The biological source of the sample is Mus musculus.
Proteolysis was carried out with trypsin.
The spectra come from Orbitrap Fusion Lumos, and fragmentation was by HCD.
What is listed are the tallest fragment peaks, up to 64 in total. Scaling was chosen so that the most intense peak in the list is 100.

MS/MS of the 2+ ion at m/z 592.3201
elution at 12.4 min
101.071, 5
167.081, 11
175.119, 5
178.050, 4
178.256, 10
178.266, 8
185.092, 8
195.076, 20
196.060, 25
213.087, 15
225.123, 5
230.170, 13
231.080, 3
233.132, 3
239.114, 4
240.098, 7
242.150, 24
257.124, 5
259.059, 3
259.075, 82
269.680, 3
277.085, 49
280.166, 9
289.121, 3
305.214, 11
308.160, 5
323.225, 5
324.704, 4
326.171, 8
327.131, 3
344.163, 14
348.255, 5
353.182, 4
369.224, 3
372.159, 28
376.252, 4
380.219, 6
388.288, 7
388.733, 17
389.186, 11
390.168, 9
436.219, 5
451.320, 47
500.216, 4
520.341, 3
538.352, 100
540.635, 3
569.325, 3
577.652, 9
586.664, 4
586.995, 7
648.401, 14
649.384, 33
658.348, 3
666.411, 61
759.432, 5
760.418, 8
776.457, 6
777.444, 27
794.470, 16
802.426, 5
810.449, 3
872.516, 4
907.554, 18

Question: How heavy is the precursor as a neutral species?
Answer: (m/z − 1.00728) × 2 = 1182.626 Da.

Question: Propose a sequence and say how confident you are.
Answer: EM(ox)LQQSK(tmtpro)
How sure: 0.99

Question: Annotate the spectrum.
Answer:
451.320  y1
538.352  y2
666.411  y3
794.470  y4
907.554  y5
277.085  b2
390.168  b3
520.341  y2-H2O
648.401  y3-H2O
649.384  y3-NH3
776.457  y4-H2O
777.444  y4-NH3
388.733  y4-H2O++
213.087  b2-CH4SO
259.075  b2-H2O
326.171  b3-CH4SO
372.159  b3-H2O
500.216  b4-H2O
242.150  LQ internal
257.124  QQ internal
389.186  M(ox)LQ internal
101.071  imm. Q
305.214  intact tag